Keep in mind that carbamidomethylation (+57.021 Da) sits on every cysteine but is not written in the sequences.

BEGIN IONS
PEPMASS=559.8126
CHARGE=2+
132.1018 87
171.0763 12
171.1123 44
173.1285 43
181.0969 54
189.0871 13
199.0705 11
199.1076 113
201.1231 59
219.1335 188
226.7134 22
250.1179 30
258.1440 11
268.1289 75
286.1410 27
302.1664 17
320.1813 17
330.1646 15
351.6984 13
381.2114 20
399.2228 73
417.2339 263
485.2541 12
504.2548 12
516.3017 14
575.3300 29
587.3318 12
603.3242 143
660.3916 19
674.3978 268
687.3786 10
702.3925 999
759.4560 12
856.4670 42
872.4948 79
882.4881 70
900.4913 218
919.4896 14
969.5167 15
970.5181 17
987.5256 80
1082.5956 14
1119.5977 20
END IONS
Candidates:
  RPSYVVPTSL (confidence 99%)
PTMs: none
Elemental formula: C51H83N13O15
Calculated monoisotopic mass: 1117.6132 Da
Error: -2.2 ppm
Share of listed intensity explained: 91%
Bonds covered: 6 of 9
Protein match: Ubiquitin carboxyl-terminal hydrolase 20 (USP20, Q9Y2K6)
Protein positions: 204-213
Organism: Homo sapiens
Residues whose order the peaks leave open: R1-Y4
Marked peaks: 132.1018 [y1+ +L], 219.1335 [y2+ +S], 320.1813 [y3+ +T], 417.2339 [y4+ +P], 516.3017 [y5+ +V], 504.2548 [b4+], 603.3242 [b5+ +V], 302.1664 [b5++], 702.3925 [b6+ +V], 351.6984 [b6++], 900.4913 [b8+ +PT], 987.5256 [b9+ +S], 201.1231 [y2-H2O+], 399.2228 [y4-H2O+], 882.4881 [b8-H2O+], 969.5167 [b9-H2O+], 575.3300 [a5+], 674.3978 [a6+], 872.4948 [a8+], 171.0763 [TS-H2O internal], 171.1123 [PT-CO internal], 181.0969 [PT-H2O internal], 189.0871 [TS internal], 199.1076 [PT internal], 268.1289 [PTS-H2O internal], 286.1410 [PTS internal], 970.5181 [b9-H2O+ M+1]

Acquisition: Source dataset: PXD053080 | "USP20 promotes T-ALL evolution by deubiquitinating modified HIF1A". Organism: Homo sapiens. Sample details: material: cell lysate immunoprecipitate; genotype: USP20-Flag overexpression; treatment: anti-Flag (USP20-Flag) pull-down. Digestion enzyme: trypsin. These spectra were measured on Orbitrap Exploris 480. Multiply charged fragments may be listed at their singly charged m/z, since the data were charge-deconvoluted.